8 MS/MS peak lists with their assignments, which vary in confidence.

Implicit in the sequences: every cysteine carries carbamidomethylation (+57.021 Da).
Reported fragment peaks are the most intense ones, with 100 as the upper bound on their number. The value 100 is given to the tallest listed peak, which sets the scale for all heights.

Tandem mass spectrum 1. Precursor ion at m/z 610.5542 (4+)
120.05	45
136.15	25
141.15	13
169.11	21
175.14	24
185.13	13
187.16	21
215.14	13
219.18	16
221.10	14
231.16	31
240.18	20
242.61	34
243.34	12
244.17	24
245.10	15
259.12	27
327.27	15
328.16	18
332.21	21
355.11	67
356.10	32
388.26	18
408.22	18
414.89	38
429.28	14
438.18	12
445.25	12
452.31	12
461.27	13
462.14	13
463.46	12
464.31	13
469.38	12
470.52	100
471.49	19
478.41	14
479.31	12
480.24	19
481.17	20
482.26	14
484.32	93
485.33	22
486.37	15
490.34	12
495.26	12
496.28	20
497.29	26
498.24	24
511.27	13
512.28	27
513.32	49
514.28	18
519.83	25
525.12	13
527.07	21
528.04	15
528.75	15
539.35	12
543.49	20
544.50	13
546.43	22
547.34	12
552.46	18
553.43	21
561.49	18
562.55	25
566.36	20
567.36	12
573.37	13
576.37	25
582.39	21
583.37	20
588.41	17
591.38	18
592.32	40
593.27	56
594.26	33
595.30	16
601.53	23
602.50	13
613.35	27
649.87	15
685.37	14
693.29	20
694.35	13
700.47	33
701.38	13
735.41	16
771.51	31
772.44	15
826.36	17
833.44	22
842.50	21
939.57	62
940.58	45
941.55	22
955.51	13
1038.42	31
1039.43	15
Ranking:
#1 RGSSGS[Phospho]VDETLFALPAASEPVIR	40%
#2 RGS[Phospho]SGSVDETLFALPAASEPVIR	35%
#3 RGSS[Phospho]GSVDETLFALPAASEPVIR	25%
Positional isomers that this scan does not fully resolve.
Protein: Reticulon-4 (RTN4, Q9NQC3); Residues: 179-201
Marked peaks, assuming the first: 120.05: imm(F); 175.14: y1; 242.61: y4^2; 388.26: b4; 429.28: b9-98^2; 445.25: b5; 470.52: y9^2; 478.41: b9^2; 484.32: y4; 485.33: y4 M+1; 528.75: b10^2; 562.55: y11^2; 613.35: y5 or b7-98; 693.29: b7-18; 700.47: y6; 701.38: y6 M+1; 771.51: y7; 772.44: y7 M+1; 826.36: b8; 842.50: y8; 939.57: y9; 940.58: y9 M+1; 1038.42: b10-18

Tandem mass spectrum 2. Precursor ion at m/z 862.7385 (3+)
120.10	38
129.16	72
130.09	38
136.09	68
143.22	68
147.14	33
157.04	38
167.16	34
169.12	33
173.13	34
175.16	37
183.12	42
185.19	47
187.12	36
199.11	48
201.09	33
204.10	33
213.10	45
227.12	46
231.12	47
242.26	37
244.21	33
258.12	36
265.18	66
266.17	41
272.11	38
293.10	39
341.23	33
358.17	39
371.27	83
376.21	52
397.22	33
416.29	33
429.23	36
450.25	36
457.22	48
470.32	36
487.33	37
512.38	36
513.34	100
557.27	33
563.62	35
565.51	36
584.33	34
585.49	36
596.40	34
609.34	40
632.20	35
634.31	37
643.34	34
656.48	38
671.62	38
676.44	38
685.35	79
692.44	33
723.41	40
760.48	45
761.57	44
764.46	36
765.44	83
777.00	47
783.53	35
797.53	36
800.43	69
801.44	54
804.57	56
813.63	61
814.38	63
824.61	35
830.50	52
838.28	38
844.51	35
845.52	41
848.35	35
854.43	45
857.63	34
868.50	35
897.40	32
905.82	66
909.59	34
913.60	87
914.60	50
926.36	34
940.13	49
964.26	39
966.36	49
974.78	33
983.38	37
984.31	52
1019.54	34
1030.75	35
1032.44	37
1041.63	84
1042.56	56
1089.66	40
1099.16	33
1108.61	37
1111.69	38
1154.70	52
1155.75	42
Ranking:
#1 EYTESS[Phospho]PSEDKVIQLDTNVPVR	50%
#2 EYTESSPS[Phospho]EDKVIQLDTNVPVR	45%
Positional isomers that this scan does not fully resolve.
Protein: Intermembrane lipid transfer protein VPS13A (VPS13A, Q96RL7); Residues: 2583-2604
Marked peaks, assuming the first: 136.09: imm(Y); 175.16: y1; 265.18: a2; 293.10: b2; 371.27: y3; 470.32: y4; 584.33: y5; 685.35: y6; 800.43: y7; 813.63: y14^2; 830.50: prec-98^3; 905.82: y16^2; 913.60: y8; 914.60: y8 M+1; 1041.63: y9; 1042.56: y9 M+1; 1108.61: b19^2; 1154.70: y10; 1155.75: y10 M+1

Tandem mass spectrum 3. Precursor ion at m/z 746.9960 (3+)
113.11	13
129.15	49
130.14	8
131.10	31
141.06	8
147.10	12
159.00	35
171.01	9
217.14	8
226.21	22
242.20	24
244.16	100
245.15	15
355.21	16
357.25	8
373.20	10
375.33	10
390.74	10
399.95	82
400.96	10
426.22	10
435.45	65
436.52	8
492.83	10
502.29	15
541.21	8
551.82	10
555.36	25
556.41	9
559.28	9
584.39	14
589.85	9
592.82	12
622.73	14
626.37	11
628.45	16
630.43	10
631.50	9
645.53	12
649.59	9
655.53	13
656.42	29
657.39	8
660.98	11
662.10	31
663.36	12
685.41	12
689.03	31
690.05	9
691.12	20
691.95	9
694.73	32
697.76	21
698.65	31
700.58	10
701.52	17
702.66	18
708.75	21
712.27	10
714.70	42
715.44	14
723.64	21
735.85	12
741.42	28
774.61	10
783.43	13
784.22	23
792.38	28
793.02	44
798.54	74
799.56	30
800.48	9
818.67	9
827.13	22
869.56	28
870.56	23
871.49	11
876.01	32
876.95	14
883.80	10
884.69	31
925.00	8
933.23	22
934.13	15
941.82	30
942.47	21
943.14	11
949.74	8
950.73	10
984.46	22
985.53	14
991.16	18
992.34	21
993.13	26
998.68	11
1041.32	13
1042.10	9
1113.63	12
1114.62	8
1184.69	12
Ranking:
#1 ASTDNSPS[Phospho]SKAEDAPAKEEPK	40%
#2 ASTDNS[Phospho]PSSKAEDAPAKEEPK	30%
#3 ASTDNSPSS[Phospho]KAEDAPAKEEPK	25%
Positional isomers that this scan does not fully resolve.
Protein: Neuromodulin (GAP43, P17677); Residues: 146-166
Marked peaks, assuming the first: 129.15: y1-18; 131.10: a2; 141.06: b2-18; 147.10: y1; 159.00: b2; 226.21: y2-18; 244.16: y2; 355.21: y3-18; 373.20: y3; 375.33: b4; 399.95: y7^2; 435.45: y8^2; 502.29: y4; 559.28: b6-17; 592.82: y11^2; 628.45: b12^2; 630.43: y5; 694.73: y19^3; 698.65: b20^3; 700.58: y13^2; 701.52: y6; 714.70: prec-98^3; 784.22: y14^2; 798.54: y7; 799.56: y7 M+1; 869.56: y8 or b17^2; 876.01: y16^2; 933.23: y17^2; 949.74: b19-98^2; 984.46: y9; 985.53: y9 M+1; 998.68: b19^2; 1041.32: y19^2; 1113.63: y10; 1114.62: y10 M+1; 1184.69: y11

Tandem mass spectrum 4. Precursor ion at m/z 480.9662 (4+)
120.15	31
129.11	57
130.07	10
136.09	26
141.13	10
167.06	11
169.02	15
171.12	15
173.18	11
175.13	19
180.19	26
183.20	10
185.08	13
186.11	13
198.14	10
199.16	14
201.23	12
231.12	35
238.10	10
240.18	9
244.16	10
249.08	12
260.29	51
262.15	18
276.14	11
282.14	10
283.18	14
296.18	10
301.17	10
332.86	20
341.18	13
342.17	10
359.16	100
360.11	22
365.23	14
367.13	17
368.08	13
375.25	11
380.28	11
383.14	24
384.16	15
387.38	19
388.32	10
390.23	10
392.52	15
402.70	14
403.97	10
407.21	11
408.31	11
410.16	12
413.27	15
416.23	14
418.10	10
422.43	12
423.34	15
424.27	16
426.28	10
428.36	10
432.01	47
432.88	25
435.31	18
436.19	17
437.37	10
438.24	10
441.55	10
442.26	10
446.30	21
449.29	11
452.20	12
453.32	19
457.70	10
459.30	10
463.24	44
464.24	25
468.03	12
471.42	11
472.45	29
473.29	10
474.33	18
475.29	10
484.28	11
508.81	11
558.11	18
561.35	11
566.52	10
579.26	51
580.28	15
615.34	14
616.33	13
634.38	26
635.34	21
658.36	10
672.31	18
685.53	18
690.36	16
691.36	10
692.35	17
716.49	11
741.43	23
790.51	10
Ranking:
#1 DGKYDLDFKS[Phospho]PTDPSR	95%
Calculated monoisotopic mass: 1919.8302 Da; Mass error: +2.8 ppm; Protein: Gamma-enolase (ENO2, P09104); Residues: 254-269; Order not fixed by the main ion series: D1-K3, Y4-D5, D7-F8, K9-S10, P11-T12
Marked peaks: 120.15: imm(F); 136.09: imm(Y); 175.13: y1; 244.16: y2-18; 262.15: y2; 283.18: b3-18; 301.17: b3; 341.18: y3-18; 359.16: y3; 360.11: y3 M+1; 474.33: y4; 484.28: y8^2; 579.26: b5; 580.28: b5 M+1; 615.34: y10^2; 672.31: y6; 692.35: b6

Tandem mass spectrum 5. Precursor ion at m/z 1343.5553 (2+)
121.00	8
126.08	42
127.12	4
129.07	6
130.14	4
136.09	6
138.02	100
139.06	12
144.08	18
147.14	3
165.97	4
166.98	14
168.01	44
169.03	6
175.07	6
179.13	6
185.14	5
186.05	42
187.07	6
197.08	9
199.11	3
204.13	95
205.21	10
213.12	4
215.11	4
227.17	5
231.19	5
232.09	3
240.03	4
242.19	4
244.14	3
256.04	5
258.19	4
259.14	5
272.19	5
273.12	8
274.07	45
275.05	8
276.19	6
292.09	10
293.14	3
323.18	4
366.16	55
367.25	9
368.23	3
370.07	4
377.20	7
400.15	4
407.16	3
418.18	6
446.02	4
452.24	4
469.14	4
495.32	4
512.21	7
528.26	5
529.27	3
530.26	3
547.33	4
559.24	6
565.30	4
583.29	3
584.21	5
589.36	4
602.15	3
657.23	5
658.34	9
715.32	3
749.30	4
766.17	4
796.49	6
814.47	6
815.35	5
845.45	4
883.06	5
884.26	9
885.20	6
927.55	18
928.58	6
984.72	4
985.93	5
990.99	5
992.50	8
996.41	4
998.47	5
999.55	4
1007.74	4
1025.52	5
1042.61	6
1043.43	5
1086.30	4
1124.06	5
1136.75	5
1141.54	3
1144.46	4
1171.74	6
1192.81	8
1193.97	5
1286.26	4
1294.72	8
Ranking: none found

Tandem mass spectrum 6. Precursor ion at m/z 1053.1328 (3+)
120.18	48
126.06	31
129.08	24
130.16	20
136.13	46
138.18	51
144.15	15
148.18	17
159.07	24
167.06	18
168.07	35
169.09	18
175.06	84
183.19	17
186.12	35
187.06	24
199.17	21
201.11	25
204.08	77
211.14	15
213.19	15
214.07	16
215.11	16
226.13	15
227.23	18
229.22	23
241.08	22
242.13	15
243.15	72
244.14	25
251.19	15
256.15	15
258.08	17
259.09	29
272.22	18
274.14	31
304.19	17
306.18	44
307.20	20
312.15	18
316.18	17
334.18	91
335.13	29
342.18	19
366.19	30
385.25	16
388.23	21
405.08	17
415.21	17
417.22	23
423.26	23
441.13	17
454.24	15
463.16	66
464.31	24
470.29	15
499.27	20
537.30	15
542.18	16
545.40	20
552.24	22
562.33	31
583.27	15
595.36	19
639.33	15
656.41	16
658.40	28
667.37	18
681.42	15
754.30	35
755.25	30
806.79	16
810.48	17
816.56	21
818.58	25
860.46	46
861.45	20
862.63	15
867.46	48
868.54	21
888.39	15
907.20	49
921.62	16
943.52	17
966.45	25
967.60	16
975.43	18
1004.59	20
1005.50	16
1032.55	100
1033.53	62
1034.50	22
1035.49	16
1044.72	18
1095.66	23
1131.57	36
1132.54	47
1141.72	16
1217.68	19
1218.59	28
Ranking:
#1 FWEVIS[Phospho]DEHGIDPSGNYVGDSDLQLER	70%
#2 FWEVISDEHGIDPS[Phospho]GNYVGDSDLQLER	25%
Positional isomers that this scan does not fully resolve.
Protein: Tubulin beta-3 chain (TUBB3, Q13509); Residues: 20-46
Marked peaks, assuming the first: 120.18: imm(F); 136.13: imm(Y); 159.07: imm(W); 175.06: y1; 304.19: y2; 306.18: a2; 316.18: b2-18; 334.18: b2; 417.22: y3; 463.16: b3; 464.31: b3 M+1; 545.40: y4; 562.33: b4; 658.40: y5; 754.30: b13-98^2; 860.46: y7; 861.45: y7 M+1; 975.43: y8; 1032.55: y9; 1033.53: y9 M+1; 1131.57: y10

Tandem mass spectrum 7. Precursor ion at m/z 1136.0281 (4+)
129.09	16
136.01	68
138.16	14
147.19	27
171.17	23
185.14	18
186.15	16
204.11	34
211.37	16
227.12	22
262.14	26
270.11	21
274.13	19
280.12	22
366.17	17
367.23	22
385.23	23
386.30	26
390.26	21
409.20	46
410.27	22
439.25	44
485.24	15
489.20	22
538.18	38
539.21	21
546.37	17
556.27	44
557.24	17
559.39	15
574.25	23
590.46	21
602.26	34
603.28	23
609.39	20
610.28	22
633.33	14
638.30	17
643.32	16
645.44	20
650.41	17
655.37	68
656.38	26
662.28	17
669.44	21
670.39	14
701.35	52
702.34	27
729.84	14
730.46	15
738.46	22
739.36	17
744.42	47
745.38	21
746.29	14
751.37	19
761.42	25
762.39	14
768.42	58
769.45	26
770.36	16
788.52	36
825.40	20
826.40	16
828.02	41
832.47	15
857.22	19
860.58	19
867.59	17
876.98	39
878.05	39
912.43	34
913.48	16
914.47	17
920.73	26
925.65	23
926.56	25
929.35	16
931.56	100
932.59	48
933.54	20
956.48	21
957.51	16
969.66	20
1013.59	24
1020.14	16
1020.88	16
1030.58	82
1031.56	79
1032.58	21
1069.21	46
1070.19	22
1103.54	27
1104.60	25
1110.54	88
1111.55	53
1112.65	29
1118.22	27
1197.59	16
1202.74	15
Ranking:
#1 AVVTGQVLYVPDPEYVSSVESSPSLSPVS[Phospho]PLS[Phospho]PTSSEAEFDK	25%
#2 AVVTGQVLYVPDPEYVSSVESSPSLS[Phospho]PVSPLS[Phospho]PTSSEAEFDK	15%
#3 AVVTGQVLYVPDPEYVSSVESS[Phospho]PSLSPVSPLS[Phospho]PTSSEAEFDK	15%
#4 AVVTGQVLYVPDPEYVSSVESSPSLS[Phospho]PVS[Phospho]PLSPTSSEAEFDK	10%
Positional isomers that this scan does not fully resolve.
Marked peaks, assuming the first: 129.09: y1-18; 136.01: imm(Y); 147.19: y1; 171.17: b2; 262.14: y2; 409.20: y3; 538.18: y4; 556.27: b6; 557.24: b6 M+1; 609.39: y5; 638.30: b7-17; 655.37: b7; 656.38: b7 M+1; 738.46: y6; 744.42: y13^2; 768.42: b8; 769.45: b8 M+1; 825.40: y7; 828.02: y14^2; 912.43: y8; 914.47: b9-17; 931.56: b9; 932.59: b9 M+1; 1030.58: b10; 1110.54: y10 or b21^2; 1202.74: b23^2

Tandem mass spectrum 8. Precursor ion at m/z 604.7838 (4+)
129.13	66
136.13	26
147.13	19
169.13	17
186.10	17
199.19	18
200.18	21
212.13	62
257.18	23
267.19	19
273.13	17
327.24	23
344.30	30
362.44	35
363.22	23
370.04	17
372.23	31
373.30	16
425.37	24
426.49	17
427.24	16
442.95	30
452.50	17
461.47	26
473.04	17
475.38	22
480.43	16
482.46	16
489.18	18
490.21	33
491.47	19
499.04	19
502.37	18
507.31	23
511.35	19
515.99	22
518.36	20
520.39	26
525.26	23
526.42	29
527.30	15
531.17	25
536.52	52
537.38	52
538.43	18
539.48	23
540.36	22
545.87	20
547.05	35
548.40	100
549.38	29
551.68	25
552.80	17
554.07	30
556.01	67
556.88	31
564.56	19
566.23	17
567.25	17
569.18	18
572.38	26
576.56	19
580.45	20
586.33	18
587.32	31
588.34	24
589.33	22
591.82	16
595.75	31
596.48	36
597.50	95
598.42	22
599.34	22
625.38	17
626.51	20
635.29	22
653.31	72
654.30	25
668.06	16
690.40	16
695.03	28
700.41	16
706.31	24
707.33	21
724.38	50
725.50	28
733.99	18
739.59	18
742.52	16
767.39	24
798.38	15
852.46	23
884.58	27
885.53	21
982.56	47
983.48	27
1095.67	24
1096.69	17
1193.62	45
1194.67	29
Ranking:
#1 EHASIDAQSGAGVPNPSTSAS[Phospho]PKK	85%
#2 EHASIDAQSGAGVPNPSTS[Phospho]ASPKK	10%
Positional isomers that this scan does not fully resolve.
Calculated monoisotopic mass: 2415.1067 Da; Mass error: -0.3 ppm; Protein: NAD-dependent protein deacetylase sirtuin-2 (SIRT2, Q8IXJ6); Residues: 348-371; Order not fixed by the main ion series: E1-H2, A3-D6, G10-V13, P14-N15, P16-S17, T18-S21, P22-K23
Marked peaks, assuming the first: 129.13: y1-18; 147.13: y1; 267.19: b2; 327.24: b6^2; 372.23: y3; 548.40: y11-98^2; 580.45: prec-98^4; 597.50: y11^2; 625.38: a6; 626.51: y13-98^2; 635.29: b6-18; 653.31: b6; 654.30: b6 M+1; 700.41: y7-98; 706.31: b7-18; 724.38: b7; 725.50: b7 M+1; 739.59: y15^2; 798.38: y7; 852.46: b8; 884.58: y9-98; 982.56: y9; 983.48: y9 M+1; 1095.67: y11-98; 1193.62: y11

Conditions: The sample derives from Homo sapiens. Tissue sections lysed in Rapigest (FFPE after xylene/ethanol deparaffinisation, 90°C), reduced, alkylated, trypsin digested, spiked with SIL peptides, C18 desalted and Fe-NTA enriched on AssayMAP Bravo; PRM on Orbitrap Fusion Lumos. Which instrument? Orbitrap Fusion Lumos. Expect fragment mass errors of up to 0.5 m/z.